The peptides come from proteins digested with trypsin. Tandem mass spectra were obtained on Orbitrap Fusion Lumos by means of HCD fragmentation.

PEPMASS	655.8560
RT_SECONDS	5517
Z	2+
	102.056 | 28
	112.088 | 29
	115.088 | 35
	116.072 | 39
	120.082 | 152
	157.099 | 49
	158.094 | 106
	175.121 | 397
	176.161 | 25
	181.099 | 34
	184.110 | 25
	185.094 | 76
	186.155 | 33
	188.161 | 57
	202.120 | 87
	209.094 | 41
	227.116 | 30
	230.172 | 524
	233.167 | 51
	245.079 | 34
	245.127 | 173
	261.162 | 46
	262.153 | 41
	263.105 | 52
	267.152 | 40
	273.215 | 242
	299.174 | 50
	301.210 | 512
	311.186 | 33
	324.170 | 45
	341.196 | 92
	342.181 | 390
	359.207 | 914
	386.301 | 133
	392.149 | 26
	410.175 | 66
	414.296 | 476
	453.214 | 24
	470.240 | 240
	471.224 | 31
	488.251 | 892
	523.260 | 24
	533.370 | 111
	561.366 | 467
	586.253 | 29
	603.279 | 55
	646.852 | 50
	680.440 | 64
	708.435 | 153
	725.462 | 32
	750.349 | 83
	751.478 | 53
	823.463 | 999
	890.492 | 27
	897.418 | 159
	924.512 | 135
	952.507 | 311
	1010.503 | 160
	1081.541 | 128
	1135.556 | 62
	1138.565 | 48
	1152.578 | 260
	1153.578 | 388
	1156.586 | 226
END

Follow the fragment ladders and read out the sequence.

The precursor sits at m/z 655.8560 with charge 2+, so the neutral mass is 1309.697 Da.

Series: y; read from: C-terminus; start: water plus a proton (19.018):
y1 175.121: +156.103 = R
y2 262.153: +87.032 = S
y3 359.207: +97.054 = P
y4 488.251: +129.044 = E
y5 603.279: +115.028 = D
y6 750.349: +147.070 = F
y7 897.418: +147.069 = F
y8 1010.503: +113.085 = L/I
Step from the final y ion to the whole peptide (MH+): 300.20 = A with the terminal +229.16

Starting from a proton (1.007), the b series reads from the N-terminus:
b1 301.210: +300.203 = A with the terminal +229.16
b2 414.296: +113.086 = L/I
b3 561.366: +147.070 = F
b4 708.435: +147.069 = F
b5 823.463: +115.028 = D
b6 952.507: +129.044 = E
What is left from the last b ion to MH+ less water: 340.19 = a stretch that the mass alone does not identify

Match: (+229.16)-ALFFDEPSR, calculated mass 1309.687 Da. The steps do not tell L from I, so the letters chosen there are not shown by the ladders.

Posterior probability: 0.99
Peak labels:
| m/z | ion |
|---|---|
| 175.121 | y1 |
| 262.153 | y2 |
| 359.207 | y3 |
| 488.251 | y4 |
| 603.279 | y5 |
| 750.349 | y6 |
| 897.418 | y7 |
| 1010.503 | y8 |
| 301.210 | b1 |
| 414.296 | b2 |
| 561.366 | b3 |
| 708.435 | b4 |
| 823.463 | b5 |
| 952.507 | b6 |
| 158.094 | y1-17 |
| 245.127 | y2-17 |
| 341.196 | y3-18 |
| 342.181 | y3-17 |
| 470.240 | y4-18 |
| 471.224 | y4-17 |
| 586.253 | y5-17 |
| 273.215 | a1 |
| 386.301 | a2 |
| 533.370 | a3 |
| 680.440 | a4 |
| 924.512 | a6 |
| 646.852 | prec-18^2 |
| 157.099 | PS-28 internal |
| 185.094 | PS internal |
| 233.167 | LF-28 internal |
| 245.079 | DE internal |
| 261.162 | LF internal |
| 263.105 | FD internal |
| 392.149 | FDE internal |
| 410.175 | FFD internal |
| 523.260 | LFFD internal |
| 102.056 | imm. E |
| 112.088 | imm. R-17 |
| 120.082 | imm. F |
| 230.172 | cleaved tag |